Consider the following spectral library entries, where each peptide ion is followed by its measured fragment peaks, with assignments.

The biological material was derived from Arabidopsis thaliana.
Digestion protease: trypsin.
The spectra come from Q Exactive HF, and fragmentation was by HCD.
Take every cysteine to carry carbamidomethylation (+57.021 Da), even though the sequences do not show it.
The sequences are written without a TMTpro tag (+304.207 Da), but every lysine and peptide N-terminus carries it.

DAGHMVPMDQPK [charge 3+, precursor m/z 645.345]
    101.072|2 = Imm-Q
    104.053|12 = Imm-M
    110.072|61 = Imm-H
    116.071|1
    125.096|1
    136.076|4
    153.102|12
    158.093|1
    167.093|2
    173.150|1
    175.119|12
    181.097|1
    197.129|1 = internal VP
    201.106|15 = internal PM-CO
    209.092|1
    229.101|9 = internal PM
    230.170|13
    232.177|2
    238.130|2
    244.093|2 = internal DQ
    247.075|2 = internal MD
    264.102|1
    266.125|3 = internal AGH
    272.144|1
    274.690|3 = y2²⁺
    305.215|10 = tag ion
    319.210|2
    321.156|1
    321.188|2
    323.189|8
    323.222|1
    328.684|3
    329.186|64
    329.713|2
    338.183|17
    342.683|3
    343.183|100 = b4²⁺
    344.128|17 = internal PMD
    361.154|8
    362.237|1
    375.134|2 = internal MDQ
    376.288|2
    388.288|6
    392.252|1
    393.256|2
    394.706|7
    397.165|1 = internal AGHM
    404.283|6
    408.703|17 = b5²⁺
    418.298|1
    420.241|15 = b1
    430.241|1
    434.257|3
    444.191|3
    444.239|2
    451.320|22 = y1
    458.238|4 = b6²⁺
    463.283|1 = a2
    472.187|7 = internal PMDQ
    491.279|7 = b2
    499.296|2
    501.246|12
    510.281|2 = y6²⁺
    513.347|1
    520.306|1 = a3
    532.342|2
    541.342|6
    547.297|2
    547.372|2
    548.300|59 = b3
    548.373|71 = y2
    605.340|1
    612.416|1
    640.411|4
    641.367|2
    649.421|2
    652.239|1
    657.364|12 = a4
    658.423|5 = y3-H2O
    659.406|13 = y3-NH3
    676.433|4 = y3
    683.452|3
    684.357|2
    685.359|38 = b4
    709.432|3
    774.434|1 = y4-NH3
    788.404|7 = a5
    790.389|1
    791.459|7 = y4
    816.399|17 = b5
    865.434|1
    872.498|1
    887.472|3 = a6
    888.489|2
    915.467|6 = b6
    922.498|3 = y5
    1019.551|7 = y6
    1132.642|1
    1133.652|1
    1134.652|2
ID confidence: very strong

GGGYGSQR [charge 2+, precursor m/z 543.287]
    101.072|7 = Imm-Q
    103.158|2
    103.270|3
    103.382|4
    103.493|4
    110.072|9
    112.087|11 = Imm-R-NH3
    113.071|2
    115.087|3
    116.071|6
    136.076|18 = Imm-Y
    154.061|3
    157.109|3 = y1-H2O
    158.093|10 = y1-NH3
    175.119|56 = y1
    206.138|3
    216.098|4
    226.119|2
    230.171|17
    232.177|3
    249.160|5
    252.097|2
    268.141|4
    269.125|6
    278.113|2 = internal GGY
    282.136|2
    286.151|8 = y2-NH3
    303.177|6 = y2
    305.214|7 = tag ion
    338.146|3
    356.157|3
    362.236|3 = b1
    373.183|4 = y3-NH3
    388.288|3
    390.210|2 = y3
    395.167|2
    412.194|2
    413.177|2
    419.257|3 = b2
    430.205|4 = y4-NH3
    447.231|4 = y4
    451.320|3
    456.229|2
    466.217|2
    476.279|14 = b3
    484.224|2
    508.343|2
    509.229|2
    525.259|5
    526.256|6
    534.279|2 = parent-H2O²⁺
    548.298|2
    593.267|2 = y5-NH3
    610.288|2
    611.347|6 = a4
    639.342|11 = b4
    650.286|2 = y6-NH3
    667.315|2 = y6
    668.368|3 = a5
    696.363|15 = b5
    707.310|2 = y7-NH3
    724.337|4 = y7
    755.399|4 = a6
    765.387|4 = b6-H2O
    772.353|2
    773.358|2
    774.355|3
    781.359|5
    783.396|9 = b6
    791.470|3
    800.422|2
    808.496|2
    822.371|2
    838.379|4
    854.397|2
    856.403|12
    869.407|2
    870.413|3
    895.402|2
    896.395|3
    908.406|5
    910.410|5
    911.413|9
    912.425|13
    912.507|3
    913.421|22
    924.509|7
    925.434|16
    926.430|24
    927.524|6
    928.437|46
    928.526|8
    929.439|60
    929.530|14
    930.443|100
    930.530|15
    955.433|2
    956.428|3
    957.432|4
    959.441|6
ID confidence: very strong

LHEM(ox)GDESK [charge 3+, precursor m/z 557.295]
    102.056|19 = Imm-E
    110.072|100 = Imm-H
    112.087|4
    116.082|5
    136.076|11
    141.066|4
    155.082|7
    158.093|5
    173.092|5
    175.119|12
    183.041|4
    195.077|5
    196.061|3
    201.087|8
    205.064|4
    213.087|3
    215.114|3
    217.082|3
    230.171|22
    232.141|41
    232.177|7
    240.062|7
    256.093|3
    259.075|5
    259.093|4
    264.185|20
    267.109|7
    272.164|7
    277.682|3
    278.182|45 = b2²⁺
    286.162|22
    295.103|8
    297.083|4
    299.703|4
    305.214|28 = tag ion
    313.115|5
    314.672|17
    318.145|5
    323.099|32
    328.707|12
    341.110|17
    342.704|39 = b3²⁺
    346.183|5
    347.168|3
    349.183|6
    357.697|8
    366.141|8
    371.694|17
    384.222|9
    388.288|14
    390.304|14 = a1
    394.136|14
    399.705|4
    400.205|4
    406.262|5
    412.146|6
    412.735|4
    413.212|7
    414.188|5
    416.221|8 = b4²⁺
    417.295|5
    418.299|80 = b1
    434.257|38
    442.315|22
    451.320|53 = y1
    461.304|4
    470.247|18
    491.849|14
    502.246|9 = b6²⁺
    510.232|6
    522.195|3
    527.364|13 = a2
    538.353|34 = y2
    543.320|3
    555.358|35 = b2
    571.317|8
    594.795|3
    596.235|3
    620.892|10
    628.340|4
    649.385|9 = y3-H2O
    656.409|8 = a3
    667.395|18 = y3
    673.294|7
    684.400|10 = b3
    724.881|3
    725.382|3
    725.882|5
    727.504|3
    728.504|5
    730.316|20
    742.381|5
    782.423|6 = y4
    810.346|3
    827.368|37
    827.580|3
    839.443|19 = y5
    922.481|10 = y6-CH4SO
    939.497|4
    960.444|3
ID confidence: very strong

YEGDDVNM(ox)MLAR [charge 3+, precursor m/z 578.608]
    101.071|9
    102.055|40 = Imm-E
    104.053|7 = Imm-M
    110.071|8
    112.087|8 = Imm-R-NH3
    115.087|6
    116.071|9
    120.081|24
    136.076|61 = Imm-Y
    147.076|7
    153.066|7
    158.092|17 = y1-NH3
    173.055|12
    175.119|73 = y1
    181.061|10
    183.149|12
    184.071|6
    185.092|6
    186.124|7
    187.107|11
    198.087|8
    201.087|6
    211.144|7
    212.066|6
    213.087|9
    214.118|7
    226.118|7
    229.093|11
    229.129|13 = y2-NH3
    230.170|43
    232.177|10
    233.128|13
    244.093|9
    244.129|23
    246.156|35 = y2
    261.122|6
    262.086|6
    284.087|7
    284.122|6
    288.081|7 = internal GDD
    301.778|12
    303.176|11
    305.214|44 = tag ion
    326.145|6
    327.157|6
    329.127|6
    341.146|18
    342.212|7 = y3-NH3
    359.240|27 = y3
    376.250|6
    388.287|28
    392.245|8
    404.281|8
    411.232|6
    418.298|19
    419.257|28
    440.282|22 = a1
    447.323|6
    450.317|6
    451.319|74
    468.277|73 = b1
    479.278|21
    489.334|10
    490.280|37 = y4
    533.323|9
    534.292|9
    548.374|7
    550.350|11
    561.367|31
    562.351|79
    564.403|10
    573.318|32 = y5-CH4SO
    580.363|28
    597.320|33 = b2
    599.324|6
    604.283|17
    616.322|7
    618.377|10
    631.337|17
    637.315|11 = y5
    654.341|16 = b3
    662.367|15
    670.334|20
    679.360|6
    687.356|73 = y6-CH4SO
    698.329|6
    702.374|18
    719.312|10
    734.334|8 = y6-NH3
    751.357|30 = y6
    769.365|24 = b4
    786.425|10 = y7-CH4SO
    812.414|8
    840.485|8
    866.391|6 = b5-H2O
    883.401|6
    884.393|100 = b5
    932.427|6
    947.507|9
    983.464|6 = b6
ID confidence: strong

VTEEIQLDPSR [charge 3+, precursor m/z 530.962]
    101.072|7 = Imm-Q
    102.055|17 = Imm-E
    110.072|7
    112.087|11 = Imm-R-NH3
    115.087|5
    116.071|7
    120.081|7
    136.076|21
    144.102|17
    155.082|9
    156.113|12
    157.109|6 = y1-H2O
    158.093|21 = y1-NH3
    159.077|4
    162.092|3
    165.055|7
    169.098|3
    172.097|17
    173.129|6
    175.119|100 = y1
    182.081|11
    185.129|4
    185.165|4
    187.072|4
    187.108|3
    197.128|3
    199.072|3
    200.092|4
    201.124|6
    211.109|3
    215.139|8
    217.083|4
    219.426|4
    219.508|5
    228.136|4
    228.171|3
    229.119|4
    230.171|14
    239.115|3
    243.134|44
    245.078|8
    252.099|3
    261.160|3
    271.177|43
    272.173|5
    284.125|3
    287.135|3
    288.204|5
    295.166|5
    301.786|3
    305.215|14 = tag ion
    313.176|15
    316.708|4
    321.211|4
    342.215|7
    345.227|4
    356.219|6
    359.204|37 = y3
    362.237|3
    366.696|4
    376.288|10 = a1
    388.289|4
    390.304|3
    404.283|44 = b1
    418.298|11
    419.259|7
    434.259|3
    449.267|3
    451.320|34
    461.304|4
    474.232|5 = y4
    487.319|3 = b2-H2O
    488.281|3
    490.332|6
    498.306|4
    505.333|6 = b2
    512.321|5
    513.280|3
    518.327|22
    522.357|18
    563.294|3
    564.296|33
    587.313|7 = y5
    618.329|3
    631.411|6
    633.393|7
    634.373|12 = b3
    650.417|11
    663.365|15
    688.368|3
    689.367|4
    698.351|3 = y6-NH3
    715.375|7 = y6
    732.384|26
    735.427|3
    746.445|5
    750.396|24
    763.416|22 = b4
    803.403|3
    804.403|5
ID confidence: very strong